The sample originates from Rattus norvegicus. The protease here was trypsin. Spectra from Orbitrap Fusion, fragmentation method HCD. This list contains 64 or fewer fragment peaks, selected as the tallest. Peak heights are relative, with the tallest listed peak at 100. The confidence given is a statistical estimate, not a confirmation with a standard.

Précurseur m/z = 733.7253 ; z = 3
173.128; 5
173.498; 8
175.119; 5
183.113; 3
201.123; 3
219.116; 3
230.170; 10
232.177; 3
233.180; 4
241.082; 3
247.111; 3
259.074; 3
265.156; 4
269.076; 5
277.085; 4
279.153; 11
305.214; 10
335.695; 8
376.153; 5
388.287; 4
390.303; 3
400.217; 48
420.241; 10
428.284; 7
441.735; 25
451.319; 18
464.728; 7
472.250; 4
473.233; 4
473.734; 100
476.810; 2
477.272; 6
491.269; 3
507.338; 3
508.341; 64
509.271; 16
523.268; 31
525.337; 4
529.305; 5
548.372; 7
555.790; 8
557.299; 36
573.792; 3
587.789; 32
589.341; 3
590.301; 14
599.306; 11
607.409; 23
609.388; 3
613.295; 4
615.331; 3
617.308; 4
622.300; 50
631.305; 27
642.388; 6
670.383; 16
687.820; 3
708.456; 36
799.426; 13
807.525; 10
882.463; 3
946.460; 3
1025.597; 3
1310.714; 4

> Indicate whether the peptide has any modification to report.
Yes, this peptide carries a TMTpro tag on the N-terminus, oxidation on M5 and a TMTpro tag on K14.

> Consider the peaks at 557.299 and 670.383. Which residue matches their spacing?
The residue matching the gap of 113.084 is leucine or isoleucine (L/I), residue mass 113.084.

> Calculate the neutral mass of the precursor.
2198.154 Da, from (m/z − 1.00728) × 3.

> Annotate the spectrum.
internal-VT-CO at 173.128 | internal-VT-H2O at 183.113 | internal-VT at 201.123 | internal-M(+15.99)V-CO at 219.116 | internal-M(+15.99)V at 247.111 | internal-EM(+15.99)-H2O at 259.074 | internal-EM(+15.99) at 277.085 | b(2)^2+ at 279.153 | intact tag at 305.214 | b(3)^2+ at 335.695 | internal-EM(+15.99)V at 376.153 | b(4)^2+ at 400.217 | b(1) at 420.241 | y(1) at 451.319 | b(5)-H2O^2+ at 464.728 | b(5)^2+ at 473.734 | y(2) at 508.341 | b(6)^2+ at 523.268 | a(2) at 529.305 | b(2) at 557.299 | b(7)^2+ at 587.789 | y(3) at 607.409 | b(8)-H2O^2+ at 622.300 | b(8)^2+ at 631.305 | a(3) at 642.388 | b(3) at 670.383 | b(9)-H2O^2+ at 687.820 | y(4) at 708.456 | b(4) at 799.426 | y(5) at 807.525 | b(5)-CH4SO at 882.463 | b(5) at 946.460 | y(7) at 1025.597

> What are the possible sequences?
(+304.21)-DHIEM(+15.99)VESMVTVGK(+304.21)
Posterior probability: 99%